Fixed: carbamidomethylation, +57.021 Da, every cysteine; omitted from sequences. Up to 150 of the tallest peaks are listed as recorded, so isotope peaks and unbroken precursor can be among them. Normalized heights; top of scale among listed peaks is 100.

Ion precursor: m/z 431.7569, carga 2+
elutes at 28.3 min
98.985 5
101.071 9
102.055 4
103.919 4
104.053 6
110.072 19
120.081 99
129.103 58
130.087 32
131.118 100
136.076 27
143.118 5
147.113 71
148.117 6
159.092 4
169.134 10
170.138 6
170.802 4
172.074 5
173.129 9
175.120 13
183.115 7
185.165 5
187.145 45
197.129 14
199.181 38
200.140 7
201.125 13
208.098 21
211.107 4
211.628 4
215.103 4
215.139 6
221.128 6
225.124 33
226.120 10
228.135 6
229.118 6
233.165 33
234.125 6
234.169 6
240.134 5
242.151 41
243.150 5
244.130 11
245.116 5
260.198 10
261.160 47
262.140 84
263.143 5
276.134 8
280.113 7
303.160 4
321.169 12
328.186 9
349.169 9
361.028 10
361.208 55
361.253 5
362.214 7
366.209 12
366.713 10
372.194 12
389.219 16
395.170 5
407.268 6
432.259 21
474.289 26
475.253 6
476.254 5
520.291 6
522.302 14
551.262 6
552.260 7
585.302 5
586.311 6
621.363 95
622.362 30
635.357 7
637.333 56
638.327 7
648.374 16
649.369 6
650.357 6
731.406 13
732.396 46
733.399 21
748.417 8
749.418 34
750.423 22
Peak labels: 101.071 immonium Q | 120.081 immonium F | 129.103 y1-H2O | 130.087 y1-NH3 | 147.113 y1 | 148.117 y1 13C | 215.103 VD internal | 225.124 b2-NH3 | 233.165 FL-CO internal | 234.169 FL-CO internal 13C | 242.151 b2 | 244.130 y2-H2O | 245.116 y2-NH3 | 261.160 FL internal | 262.140 y2 | 263.143 y2 13C | 276.134 QF internal | 328.186 LVD internal | 361.208 y3 | 362.214 y3 13C | 366.209 y6-H2O^2 | 366.713 y6-H2O^2 13C | 372.194 b3-NH3 | 389.219 b3 | 474.289 y4 | 475.253 FLVD internal | 621.363 y5 | 622.362 y5 13C | 731.406 y6-H2O | 732.396 y6-NH3 | 733.399 y6-NH3 13C | 749.418 y6 | 750.423 y6 13C
Call: LQFLVDK (prob. 99%)
Modifications: none
Chemical formula: C41H67N9O11
Calculated monoisotopic mass: 861.4960 Da
Cleavages seen: 6 of 6
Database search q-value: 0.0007
Precursor neutral mass: 861.499 Da
Residues whose order the peaks leave open: none

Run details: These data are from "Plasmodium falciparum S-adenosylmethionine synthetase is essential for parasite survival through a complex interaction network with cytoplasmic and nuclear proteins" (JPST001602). Conditions of this sample: organism: Plasmodium falciparum; strain: NF54; extract: streptavidin pull-down of biotinylated proteins; method: nanoLC-MS/MS Orbitrap Exploris 480 DDA positive mode. The digest was prepared with trypsin. How were the ions fragmented? By HCD.